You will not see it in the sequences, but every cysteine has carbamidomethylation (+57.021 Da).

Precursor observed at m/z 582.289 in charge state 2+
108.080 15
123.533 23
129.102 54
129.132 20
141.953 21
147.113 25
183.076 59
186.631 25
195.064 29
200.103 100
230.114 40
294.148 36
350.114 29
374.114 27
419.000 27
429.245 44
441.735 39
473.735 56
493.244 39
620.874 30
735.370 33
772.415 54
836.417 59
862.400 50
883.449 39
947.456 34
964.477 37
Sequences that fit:
  AQQTEIAQM(ox)K (99%)
PTMs: oxidation on M9
Monoisotopic mass: 1162.5652 Da
Bond coverage: 6 of 9
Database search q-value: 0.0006
Protein match: DUF305 domain-containing protein (Fjoh_3077, A5FFC3)
Species: Flavobacterium johnsoniae
Precursor neutral mass: 1162.563 Da
Explained peaks: y1 (147.113), y2 (294.148), y4 (493.244), y6 (735.370), y7 (836.417), y8 (964.477), b2 (200.103), y1-H2O (129.102), y4-CH4SO (429.245), y7-CH4SO (772.415), y8-NH3 (947.456), y8-H2O²⁺ (473.735), b2-NH3 (183.076), internal QT (230.114)

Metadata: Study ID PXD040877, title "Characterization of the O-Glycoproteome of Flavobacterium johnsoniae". Organism: Flavobacterium johnsoniae UW101. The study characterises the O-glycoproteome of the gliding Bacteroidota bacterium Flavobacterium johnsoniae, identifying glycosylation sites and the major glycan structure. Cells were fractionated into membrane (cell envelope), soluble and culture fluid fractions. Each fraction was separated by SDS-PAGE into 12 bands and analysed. Sample details: strain: UW101; extract: SDS-PAGE gel bands, trypsin digest. The proteins had been digested by trypsin. MS/MS acquired on Orbitrap Fusion Lumos.